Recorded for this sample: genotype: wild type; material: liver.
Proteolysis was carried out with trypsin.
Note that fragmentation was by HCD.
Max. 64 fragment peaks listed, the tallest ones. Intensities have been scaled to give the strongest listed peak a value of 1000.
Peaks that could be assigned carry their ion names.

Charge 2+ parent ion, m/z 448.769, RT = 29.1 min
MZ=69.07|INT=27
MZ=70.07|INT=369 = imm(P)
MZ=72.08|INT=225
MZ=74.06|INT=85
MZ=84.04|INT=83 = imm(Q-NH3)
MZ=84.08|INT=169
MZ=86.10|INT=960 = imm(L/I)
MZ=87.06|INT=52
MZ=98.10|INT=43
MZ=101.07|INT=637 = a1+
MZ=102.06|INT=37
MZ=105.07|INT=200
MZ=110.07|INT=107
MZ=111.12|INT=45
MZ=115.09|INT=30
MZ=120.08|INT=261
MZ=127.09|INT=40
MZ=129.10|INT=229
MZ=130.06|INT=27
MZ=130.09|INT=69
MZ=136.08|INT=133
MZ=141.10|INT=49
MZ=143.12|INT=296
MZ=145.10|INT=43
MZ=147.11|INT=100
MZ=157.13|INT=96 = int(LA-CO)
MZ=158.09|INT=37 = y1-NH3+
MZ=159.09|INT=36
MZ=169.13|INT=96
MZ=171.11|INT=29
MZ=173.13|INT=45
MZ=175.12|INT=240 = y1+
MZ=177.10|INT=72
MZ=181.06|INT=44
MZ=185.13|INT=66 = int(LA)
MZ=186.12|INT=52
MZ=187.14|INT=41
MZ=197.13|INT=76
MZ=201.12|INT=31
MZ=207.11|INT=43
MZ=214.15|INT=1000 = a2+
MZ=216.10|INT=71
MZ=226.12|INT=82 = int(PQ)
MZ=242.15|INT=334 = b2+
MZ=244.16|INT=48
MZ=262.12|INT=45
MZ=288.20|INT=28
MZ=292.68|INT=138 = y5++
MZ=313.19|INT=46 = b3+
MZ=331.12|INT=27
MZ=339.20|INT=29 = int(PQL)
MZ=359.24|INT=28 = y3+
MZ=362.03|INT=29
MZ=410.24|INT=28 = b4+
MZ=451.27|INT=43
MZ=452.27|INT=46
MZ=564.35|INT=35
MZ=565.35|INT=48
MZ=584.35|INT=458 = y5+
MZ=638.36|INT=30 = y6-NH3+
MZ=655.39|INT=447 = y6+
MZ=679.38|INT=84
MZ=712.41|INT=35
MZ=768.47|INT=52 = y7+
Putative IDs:
* (cam)-ALAPQLAR - 85%
Mods: carbamidomethylation on the N-terminus | Molecular formula: C39H69N13O11 | Explained intensity: 61%